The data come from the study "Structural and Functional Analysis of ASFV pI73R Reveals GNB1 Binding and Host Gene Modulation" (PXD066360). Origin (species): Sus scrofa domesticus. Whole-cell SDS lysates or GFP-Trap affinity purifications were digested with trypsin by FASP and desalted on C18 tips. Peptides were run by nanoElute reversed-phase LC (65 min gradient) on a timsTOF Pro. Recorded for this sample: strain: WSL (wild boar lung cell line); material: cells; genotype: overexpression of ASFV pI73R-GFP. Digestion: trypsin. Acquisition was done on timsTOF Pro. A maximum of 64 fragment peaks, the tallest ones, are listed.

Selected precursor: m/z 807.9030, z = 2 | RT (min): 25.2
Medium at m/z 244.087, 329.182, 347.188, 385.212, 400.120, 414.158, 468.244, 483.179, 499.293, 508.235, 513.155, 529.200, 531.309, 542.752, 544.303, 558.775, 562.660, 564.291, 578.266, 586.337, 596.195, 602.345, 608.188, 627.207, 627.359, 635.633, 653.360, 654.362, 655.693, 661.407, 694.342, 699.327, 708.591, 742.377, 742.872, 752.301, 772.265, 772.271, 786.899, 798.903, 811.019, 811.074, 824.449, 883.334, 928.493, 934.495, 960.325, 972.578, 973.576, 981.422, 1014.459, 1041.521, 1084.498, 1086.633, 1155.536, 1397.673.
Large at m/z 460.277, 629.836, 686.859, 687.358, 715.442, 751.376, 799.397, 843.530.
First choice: [Acetyl]-AENGDNEKLAALEAK (confidence 99%)
Mods: acetylation on the N-terminus
Calculated monoisotopic mass: 1613.7897 Da
Error: +1.1 ppm
Bonds covered: 13 of 14
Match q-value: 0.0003
Residues the ladder does not order: A14-K15
What each peak is: 799.397: precursor-NH3(2+), 843.530: y8, 629.836: y12(2+), 751.376: y14(2+), 715.442: y7, 460.277: y4, 686.859: y13(2+), 772.271: b7, 329.182: y3-H2O, 798.903: precursor-H2O(2+), 531.309: y5, 602.345: y6, 578.266: b11(2+), 742.872: y14-NH3(2+), 1155.536: b11, 883.334: b8-NH3, 742.377: y14-H2O(2+), 1086.633: y10, 414.158: b4, 1397.673: b13, 542.752: b10(2+), 1084.498: b10, 347.188: y3, 972.578: y9, 699.327: b13(2+)